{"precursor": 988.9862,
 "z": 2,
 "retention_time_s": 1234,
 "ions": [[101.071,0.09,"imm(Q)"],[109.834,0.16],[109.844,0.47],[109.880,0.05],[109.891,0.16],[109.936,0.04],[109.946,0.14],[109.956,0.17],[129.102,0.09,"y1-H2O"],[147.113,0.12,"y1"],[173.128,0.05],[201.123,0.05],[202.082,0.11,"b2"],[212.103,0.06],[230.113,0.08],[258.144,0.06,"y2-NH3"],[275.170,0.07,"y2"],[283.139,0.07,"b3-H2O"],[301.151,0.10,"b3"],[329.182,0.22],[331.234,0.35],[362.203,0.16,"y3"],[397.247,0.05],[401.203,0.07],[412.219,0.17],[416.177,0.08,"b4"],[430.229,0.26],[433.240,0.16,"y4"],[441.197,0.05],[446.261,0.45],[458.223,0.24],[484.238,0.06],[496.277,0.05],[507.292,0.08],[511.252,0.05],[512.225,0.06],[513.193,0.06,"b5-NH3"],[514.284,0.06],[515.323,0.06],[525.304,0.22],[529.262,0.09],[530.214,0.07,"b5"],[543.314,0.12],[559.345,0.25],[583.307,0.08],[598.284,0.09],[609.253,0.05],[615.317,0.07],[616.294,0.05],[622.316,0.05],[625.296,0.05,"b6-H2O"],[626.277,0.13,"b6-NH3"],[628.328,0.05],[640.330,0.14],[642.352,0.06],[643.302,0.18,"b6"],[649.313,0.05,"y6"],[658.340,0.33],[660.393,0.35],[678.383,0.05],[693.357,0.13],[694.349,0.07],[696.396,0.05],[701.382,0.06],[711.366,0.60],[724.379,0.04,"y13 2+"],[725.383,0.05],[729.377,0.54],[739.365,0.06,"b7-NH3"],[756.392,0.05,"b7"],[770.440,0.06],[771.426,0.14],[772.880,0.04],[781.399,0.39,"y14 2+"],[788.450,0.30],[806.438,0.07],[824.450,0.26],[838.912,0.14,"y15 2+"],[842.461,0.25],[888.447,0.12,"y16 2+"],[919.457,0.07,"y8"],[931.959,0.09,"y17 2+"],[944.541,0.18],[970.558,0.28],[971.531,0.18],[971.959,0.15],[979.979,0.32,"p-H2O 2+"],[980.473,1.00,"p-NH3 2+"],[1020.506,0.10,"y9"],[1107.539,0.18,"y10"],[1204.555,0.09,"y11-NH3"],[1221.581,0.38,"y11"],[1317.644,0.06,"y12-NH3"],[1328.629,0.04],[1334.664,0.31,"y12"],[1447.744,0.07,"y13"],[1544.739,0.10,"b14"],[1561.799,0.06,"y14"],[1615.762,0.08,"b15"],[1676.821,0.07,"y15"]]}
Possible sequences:
- NSVDNLLNSTNRSEASQK: 99%
Theoretical neutral mass: 1975.9559 Da | Matched intensity: 37% | Source protein: Type II and III secretion system protein (Amuc_1098, B2UR39) | Taxon: Akkermansia muciniphila | Neutral mass: 1975.958 Da | Order not shown by the fragments: N11-R12, S13-E14

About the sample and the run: Sample species: Akkermansia muciniphila ATCC BAA-835. The sample: strain: MucT (ATCC BAA-835); material: cells; medium: basal medium; treatment: vehicle control; time: 21 h. The protease used was trypsin. Fragmentation was carried out by HCD, with Orbitrap Exploris 480 as the instrument.